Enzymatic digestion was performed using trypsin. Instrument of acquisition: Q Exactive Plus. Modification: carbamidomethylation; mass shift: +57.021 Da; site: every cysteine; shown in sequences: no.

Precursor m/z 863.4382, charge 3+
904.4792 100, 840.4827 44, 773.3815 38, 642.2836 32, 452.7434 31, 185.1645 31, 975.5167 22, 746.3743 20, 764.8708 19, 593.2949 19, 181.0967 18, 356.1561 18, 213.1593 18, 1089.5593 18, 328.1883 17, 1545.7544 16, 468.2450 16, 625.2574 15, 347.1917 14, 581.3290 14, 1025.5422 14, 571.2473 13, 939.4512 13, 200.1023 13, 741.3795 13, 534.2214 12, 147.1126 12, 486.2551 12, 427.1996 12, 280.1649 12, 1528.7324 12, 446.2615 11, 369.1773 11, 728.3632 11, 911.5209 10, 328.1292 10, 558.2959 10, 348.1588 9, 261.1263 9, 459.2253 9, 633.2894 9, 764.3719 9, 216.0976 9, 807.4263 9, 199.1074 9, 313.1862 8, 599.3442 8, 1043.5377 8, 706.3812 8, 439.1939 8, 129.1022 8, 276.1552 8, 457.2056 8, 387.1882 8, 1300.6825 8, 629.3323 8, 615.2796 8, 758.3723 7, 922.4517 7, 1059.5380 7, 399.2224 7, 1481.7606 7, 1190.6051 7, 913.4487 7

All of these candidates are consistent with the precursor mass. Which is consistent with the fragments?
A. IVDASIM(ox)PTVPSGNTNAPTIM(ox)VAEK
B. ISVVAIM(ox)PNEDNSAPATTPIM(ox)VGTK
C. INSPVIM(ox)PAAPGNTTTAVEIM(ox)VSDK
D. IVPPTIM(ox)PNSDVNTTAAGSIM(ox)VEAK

Select A (IVDASIM(ox)PTVPSGNTNAPTIM(ox)VAEK). Totals of matched b and y ions: 21 for A, 1 for B, 1 for C and 6 for D.

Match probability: 99%
Marked peaks: y8 = 904.4792, y8-64 = 840.4827, y15(2+) = 773.3815, y8(2+) = 452.7434, a2 = 185.1645, y9 = 975.5167, b7 = 746.3743, y15-17(2+) = 764.8708, y5 = 593.2949, internal PT-18 = 181.0967, internal PSGN = 356.1561, b2 = 213.1593, y10 = 1089.5593, b3 = 328.1883, y15 = 1545.7544, b5-18 = 468.2450, y3 = 347.1917, b6-18 = 581.3290, internal PSGNTN = 571.2473, y15-64(2+) = 741.3795, y1 = 147.1126, b5 = 486.2551, y15-17 = 1528.7324, y4 = 446.2615, b7-18 = 728.3632, y9-64 = 911.5209, internal PTIM(ox)V = 558.2959, internal SIM(ox) = 348.1588, internal IM(ox) = 261.1263, internal IM(ox)PT = 459.2253, y15-18(2+) = 764.3719, internal NT = 216.0976, y7 = 807.4263, internal PT = 199.1074, b6 = 599.3442, b10 = 1043.5377, y6 = 706.3812, y1-18 = 129.1022, y2 = 276.1552, internal PSGNT = 457.2056, internal DASI = 387.1882, internal PTIM(ox)VA = 629.3323, b4 = 399.2224, y15-64 = 1481.7606, y11 = 1190.6051, y18-17(2+) = 913.4487